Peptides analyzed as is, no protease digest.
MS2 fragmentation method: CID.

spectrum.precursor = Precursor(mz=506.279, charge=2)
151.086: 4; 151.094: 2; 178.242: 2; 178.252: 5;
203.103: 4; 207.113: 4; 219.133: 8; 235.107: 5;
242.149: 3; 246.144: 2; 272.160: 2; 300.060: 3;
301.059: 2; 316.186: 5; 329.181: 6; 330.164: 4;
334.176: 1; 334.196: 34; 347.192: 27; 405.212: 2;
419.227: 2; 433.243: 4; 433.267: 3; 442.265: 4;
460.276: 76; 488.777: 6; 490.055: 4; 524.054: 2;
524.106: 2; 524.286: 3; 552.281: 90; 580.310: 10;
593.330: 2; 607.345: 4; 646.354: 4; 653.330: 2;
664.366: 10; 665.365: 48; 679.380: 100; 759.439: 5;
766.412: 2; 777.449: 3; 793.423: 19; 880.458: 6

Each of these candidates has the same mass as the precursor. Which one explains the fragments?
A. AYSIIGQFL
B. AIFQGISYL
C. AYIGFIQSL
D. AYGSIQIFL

AYIGFIQSL, labeled C. Ion types: b and y; matched: 3 for A, 1 for B, 12 for C and 3 for D.

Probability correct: 99%
Peak identities: 552.281 b5, 460.276 y4, 665.365 b6, 347.192 y3, 793.423 b7, 664.366 y6, 219.133 y2, 880.458 b8, 329.181 y3-H2O, 759.439 y7-H2O, 235.107 b2, 442.265 y4-H2O, 646.354 y6-H2O, 207.113 a2, 330.164 y3-NH3, 607.345 y5, 242.149 internal IQ, 524.286 a5, 777.449 y7, 405.212 b4, 334.176 internal YIG